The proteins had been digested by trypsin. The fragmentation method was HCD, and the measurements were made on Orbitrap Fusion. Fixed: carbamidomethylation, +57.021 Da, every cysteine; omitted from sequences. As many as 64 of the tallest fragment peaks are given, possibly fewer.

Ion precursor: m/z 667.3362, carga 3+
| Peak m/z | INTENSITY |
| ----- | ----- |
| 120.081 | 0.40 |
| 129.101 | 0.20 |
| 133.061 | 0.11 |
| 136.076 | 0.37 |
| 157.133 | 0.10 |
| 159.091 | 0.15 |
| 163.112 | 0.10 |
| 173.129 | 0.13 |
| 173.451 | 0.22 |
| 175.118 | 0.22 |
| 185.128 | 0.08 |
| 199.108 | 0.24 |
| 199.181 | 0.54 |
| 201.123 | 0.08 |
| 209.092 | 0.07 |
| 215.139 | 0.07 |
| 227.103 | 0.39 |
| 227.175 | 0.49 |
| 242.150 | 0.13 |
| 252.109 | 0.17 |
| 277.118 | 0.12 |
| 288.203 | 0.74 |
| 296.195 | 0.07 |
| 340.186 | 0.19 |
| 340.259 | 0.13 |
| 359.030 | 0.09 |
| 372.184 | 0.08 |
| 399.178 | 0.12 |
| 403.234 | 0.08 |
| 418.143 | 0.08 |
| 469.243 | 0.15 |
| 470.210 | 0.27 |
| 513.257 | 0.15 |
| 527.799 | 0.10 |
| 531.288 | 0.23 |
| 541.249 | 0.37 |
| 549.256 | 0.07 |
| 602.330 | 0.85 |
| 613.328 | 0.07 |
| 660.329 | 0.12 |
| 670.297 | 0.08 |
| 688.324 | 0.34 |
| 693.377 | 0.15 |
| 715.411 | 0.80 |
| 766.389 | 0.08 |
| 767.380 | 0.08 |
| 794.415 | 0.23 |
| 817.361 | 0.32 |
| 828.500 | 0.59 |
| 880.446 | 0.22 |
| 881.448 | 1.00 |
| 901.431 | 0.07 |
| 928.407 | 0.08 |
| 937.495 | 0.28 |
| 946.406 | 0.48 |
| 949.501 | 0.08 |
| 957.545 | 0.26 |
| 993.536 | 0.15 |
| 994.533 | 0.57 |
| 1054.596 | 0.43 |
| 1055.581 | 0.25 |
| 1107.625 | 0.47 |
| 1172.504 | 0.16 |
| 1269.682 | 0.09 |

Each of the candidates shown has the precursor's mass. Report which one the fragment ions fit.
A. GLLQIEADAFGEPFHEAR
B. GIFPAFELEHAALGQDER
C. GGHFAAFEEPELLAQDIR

GGHFAAFEEPELLAQDIR, option C.

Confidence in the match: 99%
Matched peaks: 175.12 y1, 288.20 y2, 403.23 y3, 531.29 y4, 602.33 y5, 715.41 y6, 828.50 y7, 957.55 y8, 1054.60 y9, 527.80 y9^2, 252.11 b3, 399.18 b4, 470.21 b5, 541.25 b6, 688.32 b7, 817.36 b8, 946.41 b9, 1172.50 b11, 670.30 b7-H2O, 928.41 b9-H2O, 513.26 a6, 660.33 a7, 157.13 internal LA-CO, 185.13 internal LA, 199.11 internal EP-CO, 199.18 internal LL-CO, 209.09 internal EP-H2O, 227.10 internal EP, 227.18 internal LL, 277.12 internal FE, 340.19 internal PEL, 120.08 imm(F)